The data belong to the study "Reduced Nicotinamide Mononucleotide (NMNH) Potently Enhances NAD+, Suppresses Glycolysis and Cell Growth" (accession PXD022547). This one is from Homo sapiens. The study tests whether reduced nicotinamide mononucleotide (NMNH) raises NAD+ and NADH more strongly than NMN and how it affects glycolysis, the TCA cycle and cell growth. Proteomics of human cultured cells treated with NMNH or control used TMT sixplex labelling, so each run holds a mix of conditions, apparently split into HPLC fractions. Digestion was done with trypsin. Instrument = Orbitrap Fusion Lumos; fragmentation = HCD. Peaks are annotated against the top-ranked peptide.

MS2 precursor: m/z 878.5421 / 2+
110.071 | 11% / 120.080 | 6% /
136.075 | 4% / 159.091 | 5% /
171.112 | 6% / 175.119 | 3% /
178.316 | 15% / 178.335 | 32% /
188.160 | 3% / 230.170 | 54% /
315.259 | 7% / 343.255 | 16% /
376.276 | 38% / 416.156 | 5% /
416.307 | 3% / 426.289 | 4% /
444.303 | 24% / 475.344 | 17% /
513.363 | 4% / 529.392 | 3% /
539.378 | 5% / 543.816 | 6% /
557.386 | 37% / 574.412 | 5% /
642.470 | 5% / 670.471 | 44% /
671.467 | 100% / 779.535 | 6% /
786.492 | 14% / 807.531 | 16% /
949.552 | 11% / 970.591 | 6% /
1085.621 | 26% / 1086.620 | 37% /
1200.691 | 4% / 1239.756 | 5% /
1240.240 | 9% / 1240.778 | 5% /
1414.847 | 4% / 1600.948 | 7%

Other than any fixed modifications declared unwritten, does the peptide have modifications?
Yes. What should be reported: a TMT 6/10/11-plex tag on the N-terminus and a TMT 6/10/11-plex tag on K11.

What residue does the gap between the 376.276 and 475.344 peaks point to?
With a residue mass of 99.068, valine (V) matches the gap of 99.068.

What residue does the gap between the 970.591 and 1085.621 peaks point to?
The gap is 115.030, which matches aspartate (D), residue mass 115.027.

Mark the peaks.
| m/z | ion |
|---|---|
| 376.28 | y1 |
| 475.34 | y2 |
| 574.41 | y3 |
| 671.47 | y4 |
| 786.49 | y5 |
| 949.55 | y6 |
| 1086.62 | y7 |
| 543.82 | y7^2 |
| 343.26 | b1 |
| 444.30 | b2 |
| 557.39 | b3 |
| 670.47 | b4 |
| 807.53 | b5 |
| 970.59 | b6 |
| 1085.62 | b7 |
| 426.29 | b2-H2O |
| 539.38 | b3-H2O |
| 315.26 | a1 |
| 416.31 | a2 |
| 529.39 | a3 |
| 779.54 | a5 |
| 416.16 | internal HYD |
| 110.07 | H immonium |
| 136.08 | Y immonium |
| 230.17 | intact tag |

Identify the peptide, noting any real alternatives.
#1 (tmt)-LTLLHYDPVVK(tmt) (prob. 99%)

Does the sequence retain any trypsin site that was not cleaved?
No, none.

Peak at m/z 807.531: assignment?
Identity of m/z 807.531: b5 - the first 5 residues (LTLLH), charge 1+.

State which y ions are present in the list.
y1, y2, y3, y4, y5, y6 and y7.

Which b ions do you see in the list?
b1, b2, b3, b4, b5, b6 and b7.